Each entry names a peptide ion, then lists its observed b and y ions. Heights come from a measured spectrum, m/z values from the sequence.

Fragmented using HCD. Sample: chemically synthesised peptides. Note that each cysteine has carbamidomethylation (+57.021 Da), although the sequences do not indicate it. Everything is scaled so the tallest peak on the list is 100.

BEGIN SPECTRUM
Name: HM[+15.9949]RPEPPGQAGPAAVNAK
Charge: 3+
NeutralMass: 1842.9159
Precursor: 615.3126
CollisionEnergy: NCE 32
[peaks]
1. 147.113, 40 "y1"
2. 218.150, 49 "y2"
3. 221.105, 10 "b3^2+"
4. 332.193, 62 "y3"
5. 334.153, 32 "b5^2+"
6. 335.698, 68 "y7^2+"
7. 382.679, 65 "b6^2+"
8. 431.205, 16 "b7^2+"
9. 431.261, 22 "y4"
10. 459.716, 34 "b8^2+"
11. 502.298, 28 "y5"
12. 523.745, 100 "b9^2+"
13. 559.264, 39 "b10^2+"
14. 573.336, 39 "y6"
15. 587.775, 44 "b11^2+"
16. 589.320, 47 "y13^2+"
17. 667.298, 49 "b5"
18. 670.388, 64 "y7"
19. 671.820, 32 "b13^2+"
20. 707.338, 51 "b14^2+"
21. 727.410, 97 "y8"
22. 756.872, 14 "b15^2+"
23. 764.351, 18 "b6"
24. 780.418, 19 "y16^2+"
25. 798.447, 62 "y9"
26. 853.936, 17 "y17^2+"
27. 918.425, 24 "b8"
28. 983.527, 27 "y11"
29. 1080.580, 22 "y12"
30. 1177.632, 16 "y13"
END SPECTRUM

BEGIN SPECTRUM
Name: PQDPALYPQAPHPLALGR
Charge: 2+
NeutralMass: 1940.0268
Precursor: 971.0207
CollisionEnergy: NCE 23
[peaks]
1. 226.119, 2 "b2"
2. 232.140, 6 "y2"
3. 341.146, 21 "b3"
4. 416.262, 4 "y4"
5. 509.235, 6 "b5"
6. 622.320, 25 "b6"
7. 626.398, 13 "y6"
8. 785.383, 71 "b7"
9. 800.952, 100 "y15^2+"
10. 858.465, 18 "y16^2+"
11. 860.510, 15 "y8"
12. 931.547, 7 "y9"
13. 1010.494, 3 "b9"
14. 1081.531, 11 "b10"
15. 1156.659, 90 "y11"
16. 1315.643, 8 "b12"
17. 1319.722, 29 "y12"
18. 1432.806, 3 "y13"
19. 1600.896, 7 "y15"
END SPECTRUM

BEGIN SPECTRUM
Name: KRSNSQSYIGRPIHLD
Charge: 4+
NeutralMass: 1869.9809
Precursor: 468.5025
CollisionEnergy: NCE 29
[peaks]
1. 134.045, 21 "y1"
2. 243.643, 3 "b4^2+"
3. 247.129, 46 "y2"
4. 287.159, 22 "b5^2+"
5. 297.666, 2 "y5^2+"
6. 351.188, 9 "b6^2+"
7. 361.870, 3 "y9^3+"
8. 384.188, 13 "y3"
9. 390.880, 2 "y10^3+"
10. 394.704, 6 "b7^2+"
11. 404.227, 13 "y7^2+"
12. 426.562, 10 "b11^3+"
13. 433.567, 2 "y11^3+"
14. 460.769, 32 "y8^2+"
15. 462.577, 13 "y12^3+"
16. 486.278, 11 "b4"
17. 496.607, 27 "b13^3+"
18. 497.272, 7 "y4"
19. 532.778, 2 "b9^2+"
20. 542.294, 90 "b14^3+"
21. 542.301, 90 "y9^2+"
22. 573.310, 12 "b5"
23. 581.636, 8 "y15^3+"
24. 585.817, 100 "y10^2+"
25. 594.325, 10 "y5"
26. 649.846, 8 "y11^2+"
27. 693.362, 3 "y12^2+"
28. 701.369, 2 "b6"
29. 744.408, 75 "b13^2+"
30. 807.447, 12 "y7"
31. 812.937, 2 "b14^2+"
32. 920.531, 5 "y8"
END SPECTRUM

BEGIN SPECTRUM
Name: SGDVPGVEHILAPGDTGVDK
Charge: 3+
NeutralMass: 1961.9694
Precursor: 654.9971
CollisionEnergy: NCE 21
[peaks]
1. 145.061, 2 "b2"
2. 147.113, 1 "y1"
3. 260.088, 21 "b3"
4. 262.140, 1 "y2"
5. 359.156, 19 "b4"
6. 394.693, 6 "y8^2+"
7. 430.211, 1 "y9^2+"
8. 456.209, 1 "b5"
9. 496.246, 1 "b10^2+"
10. 519.277, 1 "y5"
11. 552.788, 2 "b11^2+"
12. 588.306, 3 "b12^2+"
13. 611.825, 1 "y12^2+"
14. 612.299, 1 "b7"
15. 636.833, 1 "b13^2+"
16. 676.346, 1 "y13^2+"
17. 691.326, 1 "y7"
18. 725.880, 1 "y14^2+"
19. 754.391, 3 "y15^2+"
20. 788.378, 7 "y8"
21. 802.918, 100 "y16^2+"
22. 851.426, 1 "b18^2+"
23. 852.452, 4 "y17^2+"
24. 859.416, 2 "y9"
25. 878.400, 1 "b9"
26. 909.965, 4 "y18^2+"
27. 938.476, 1 "y19^2+"
28. 972.500, 2 "y10"
29. 991.484, 1 "b10"
30. 1085.584, 1 "y11"
31. 1104.568, 1 "b11"
32. 1175.605, 2 "b12"
33. 1222.643, 1 "y12"
END SPECTRUM

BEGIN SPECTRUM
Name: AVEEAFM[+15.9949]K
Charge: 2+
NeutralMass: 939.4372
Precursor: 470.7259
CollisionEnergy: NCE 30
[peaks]
1. 147.113, 47 "y1"
2. 171.113, 67 "b2"
3. 294.148, 22 "y2"
4. 441.217, 20 "y3"
5. 512.254, 32 "y4"
6. 641.296, 34 "y5"
7. 770.339, 100 "y6"
END SPECTRUM

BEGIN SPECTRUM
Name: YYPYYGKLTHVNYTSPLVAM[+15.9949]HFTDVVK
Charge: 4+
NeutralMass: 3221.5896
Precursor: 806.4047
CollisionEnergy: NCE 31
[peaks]
1. 147.113, 100 "y1"
2. 173.128, 14 "y3^2+"
3. 246.181, 36 "y2"
4. 327.134, 81 "b2"
5. 345.250, 39 "y3"
6. 423.229, 34 "y7^2+"
7. 424.187, 47 "b3"
8. 496.747, 19 "y8^2+"
9. 532.266, 30 "y9^2+"
10. 561.324, 27 "y5"
11. 581.800, 20 "y10^2+"
12. 686.868, 67 "y12^2+"
13. 692.019, 12 "y18^3+"
14. 693.348, 11 "b11^2+"
15. 708.393, 46 "y6"
16. 730.384, 34 "y13^2+"
17. 750.370, 17 "b12^2+"
18. 825.102, 19 "y22^3+"
19. 845.452, 78 "y7"
20. 862.440, 21 "y15^2+"
21. 879.456, 62 "y23^3+"
22. 919.461, 48 "y16^2+"
23. 933.811, 21 "y24^3+"
24. 966.162, 50 "y25^3+"
25. 992.487, 34 "y8"
26. 1063.524, 68 "y9"
27. 1162.593, 26 "y10"
28. 1318.681, 22 "y23^2+"
29. 1372.729, 30 "y12"
END SPECTRUM

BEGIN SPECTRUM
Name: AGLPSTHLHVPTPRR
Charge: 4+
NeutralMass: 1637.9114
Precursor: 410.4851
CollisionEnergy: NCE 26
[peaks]
1. 129.066, 1 "b2"
2. 175.119, 2 "y1"
3. 214.640, 1 "y3^2+"
4. 242.150, 3 "b3"
5. 288.172, 1 "y7^3+"
6. 313.690, 5 "y5^2+"
7. 325.866, 1 "y8^3+"
8. 363.224, 2 "y6^2+"
9. 371.553, 1 "y9^3+"
10. 389.216, 1 "b8^2+"
11. 405.235, 4 "y10^3+"
12. 426.235, 1 "b5"
13. 428.273, 1 "y3"
14. 431.754, 4 "y7^2+"
15. 434.246, 8 "y11^3+"
16. 466.597, 100 "y12^3+"
17. 488.296, 5 "y8^2+"
18. 504.292, 3 "y13^3+"
19. 523.299, 3 "y14^3+"
20. 555.806, 1 "b11^2+"
21. 556.825, 5 "y9^2+"
22. 606.330, 1 "b12^2+"
23. 607.349, 6 "y10^2+"
24. 626.373, 4 "y5"
25. 650.865, 9 "y11^2+"
26. 699.392, 6 "y12^2+"
27. 725.442, 1 "y6"
28. 862.501, 1 "y7"
END SPECTRUM

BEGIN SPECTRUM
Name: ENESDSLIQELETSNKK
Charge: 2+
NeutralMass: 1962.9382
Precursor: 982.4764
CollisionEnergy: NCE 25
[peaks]
1. 147.113, 6 "y1"
2. 244.093, 7 "b2"
3. 373.135, 9 "b3"
4. 476.283, 22 "y4"
5. 575.194, 9 "b5"
6. 577.330, 37 "y5"
7. 662.226, 7 "b6"
8. 695.383, 12 "y12^2+"
9. 706.373, 35 "y6"
10. 775.310, 19 "b7"
11. 796.412, 26 "y14^2+"
12. 819.457, 33 "y7"
13. 860.934, 33 "y15^2+"
14. 888.395, 26 "b8"
15. 917.955, 34 "y16^2+"
16. 948.500, 34 "y8"
17. 1016.453, 6 "b9"
18. 1076.558, 100 "y9"
19. 1145.496, 9 "b10"
20. 1189.642, 66 "y10"
21. 1302.726, 29 "y11"
22. 1389.758, 38 "y12"
23. 1504.785, 19 "y13"
24. 1591.817, 11 "y14"
END SPECTRUM

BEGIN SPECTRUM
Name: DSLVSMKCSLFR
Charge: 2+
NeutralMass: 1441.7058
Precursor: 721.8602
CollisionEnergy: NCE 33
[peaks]
1. 175.119, 9 "y1"
2. 203.066, 8 "b2"
3. 316.150, 27 "b3"
4. 322.187, 3 "y2"
5. 405.718, 6 "y6^2+"
6. 415.219, 5 "b4"
7. 435.271, 2 "y3"
8. 471.238, 4 "y7^2+"
9. 502.251, 3 "b5"
10. 514.754, 19 "y8^2+"
11. 522.303, 7 "y4"
12. 564.289, 18 "y9^2+"
13. 620.831, 9 "y10^2+"
14. 664.347, 11 "y11^2+"
15. 682.334, 27 "y5"
16. 810.429, 29 "y6"
17. 921.417, 1 "b8"
18. 941.470, 24 "y7"
19. 1028.502, 100 "y8"
20. 1127.570, 30 "y9"
21. 1240.654, 3 "y10"
END SPECTRUM

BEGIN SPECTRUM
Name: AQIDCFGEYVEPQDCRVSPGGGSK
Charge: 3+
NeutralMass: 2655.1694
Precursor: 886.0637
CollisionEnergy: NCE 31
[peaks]
1. 147.113, 11 "y1"
2. 200.103, 100 "b2"
3. 234.145, 6 "y2"
4. 313.187, 15 "b3"
5. 348.188, 5 "y4"
6. 428.214, 4 "b4"
7. 502.262, 30 "y6"
8. 502.751, 7 "y10^2+"
9. 588.245, 6 "b5"
10. 589.294, 9 "y7"
11. 624.294, 4 "y12^2+"
12. 672.820, 43 "y13^2+"
13. 737.341, 19 "y14^2+"
14. 786.875, 14 "y15^2+"
15. 868.407, 19 "y16^2+"
16. 961.439, 26 "y18^2+"
17. 1004.494, 22 "y10"
18. 1034.973, 10 "y19^2+"
19. 1344.632, 35 "y13"
20. 1473.675, 14 "y14"
END SPECTRUM

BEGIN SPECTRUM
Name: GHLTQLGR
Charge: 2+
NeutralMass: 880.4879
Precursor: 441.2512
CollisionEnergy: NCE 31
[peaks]
1. 175.119, 21 "y1"
2. 195.088, 100 "b2"
3. 232.140, 5 "y2"
4. 308.172, 24 "b3"
5. 345.224, 4 "y3"
6. 409.219, 4 "b4"
7. 412.741, 13 "y7^2+"
8. 473.283, 11 "y4"
9. 574.331, 67 "y5"
10. 687.415, 90 "y6"
END SPECTRUM

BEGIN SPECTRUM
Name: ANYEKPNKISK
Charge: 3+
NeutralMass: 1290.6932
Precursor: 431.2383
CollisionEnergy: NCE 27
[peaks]
1. 147.113, 8 "y1"
2. 186.087, 24 "b2"
3. 234.145, 13 "y2"
4. 343.713, 8 "y6^2+"
5. 407.761, 11 "y7^2+"
6. 472.282, 22 "y8^2+"
7. 553.814, 100 "y9^2+"
8. 610.835, 44 "y10^2+"
9. 686.420, 30 "y6"
10. 814.515, 6 "y7"
END SPECTRUM

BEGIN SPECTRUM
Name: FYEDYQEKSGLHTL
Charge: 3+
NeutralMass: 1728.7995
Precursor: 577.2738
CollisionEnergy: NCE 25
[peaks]
1. 233.150, 5 "y2"
2. 311.139, 18 "b2"
3. 370.208, 3 "y3"
4. 378.224, 1 "y7^2+"
5. 440.182, 2 "b3"
6. 506.775, 1 "y9^2+"
7. 540.314, 1 "y5"
8. 555.209, 1 "b4"
9. 588.306, 10 "y10^2+"
10. 627.346, 4 "y6"
11. 645.820, 20 "y11^2+"
12. 710.341, 100 "y12^2+"
13. 749.336, 1 "b12^2+"
14. 755.441, 2 "y7"
15. 791.873, 42 "y13^2+"
16. 884.484, 3 "y8"
17. 1012.542, 1 "y9"
END SPECTRUM

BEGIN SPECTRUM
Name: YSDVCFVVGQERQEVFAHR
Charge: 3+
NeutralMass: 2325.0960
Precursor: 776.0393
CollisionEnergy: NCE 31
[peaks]
1. 175.119, 47 "y1"
2. 251.103, 6 "b2"
3. 366.130, 18 "b3"
4. 650.331, 7 "y10^2+"
5. 678.842, 39 "y11^2+"
6. 728.376, 42 "y12^2+"
7. 777.910, 27 "y13^2+"
8. 851.445, 44 "y14^2+"
9. 931.460, 100 "y15^2+"
10. 980.994, 22 "y16^2+"
11. 1038.508, 30 "y17^2+"
12. 1082.024, 30 "y18^2+"
END SPECTRUM